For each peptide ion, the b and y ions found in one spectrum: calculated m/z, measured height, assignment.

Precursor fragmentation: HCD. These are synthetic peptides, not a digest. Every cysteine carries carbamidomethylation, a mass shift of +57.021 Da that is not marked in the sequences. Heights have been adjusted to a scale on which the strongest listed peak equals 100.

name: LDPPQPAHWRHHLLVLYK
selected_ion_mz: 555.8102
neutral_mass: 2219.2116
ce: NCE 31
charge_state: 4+
MZ: [147.113,229.118,310.176,423.260,443.281,501.289,522.329,524.969,557.319,600.006,632.357,635.413,664.707,682.901,748.497,751.431,786.949,835.476,899.505,948.031]
height: [21.00,35.01,24.00,12.00,4.00,1.00,7.00,2.00,11.00,2.00,40.99,11.00,100.00,7.00,2.00,6.00,6.00,64.01,6.00,18.01]
ann: ["y1","b2","y2","y3","y7(2+)","y11(3+)","y4","y12(3+)","y13(3+)","y14(3+)","y15(3+)","y5","y16(3+)","y10(2+)","y6","y11(2+)","y12(2+)","y13(2+)","y14(2+)","y15(2+)"]

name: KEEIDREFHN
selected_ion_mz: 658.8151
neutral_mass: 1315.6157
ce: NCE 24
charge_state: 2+
MZ: [133.061,258.145,270.120,387.187,417.188,500.271,524.259,530.246,592.788,594.768,615.298,702.332,817.359,900.442,930.443,1047.510,1059.485,1188.528]
height: [7.00,2.00,10.00,2.00,7.00,3.00,3.00,6.00,100.00,22.00,13.00,9.00,4.00,7.00,4.00,7.00,7.00,4.00]
ann: ["y1","b2","y2","b3","y3","b4","b8(2+)","y8(2+)","b9(2+)","y9(2+)","b5","y5","y6","b7","y7","b8","y8","y9"]

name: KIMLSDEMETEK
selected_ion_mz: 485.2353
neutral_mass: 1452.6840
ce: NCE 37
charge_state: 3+
MZ: [147.113,242.186,276.155,287.175,373.227,377.203,486.311,506.246,573.343,637.286,688.370,766.329,817.412,881.356]
height: [100.00,12.50,33.34,4.17,39.57,70.85,22.91,70.85,4.17,54.17,31.26,20.83,14.59,8.34]
ann: ["y1","b2","y2","b5(2+)","b3","y3","b4","y4","b5","y5","b6","y6","b7","y7"]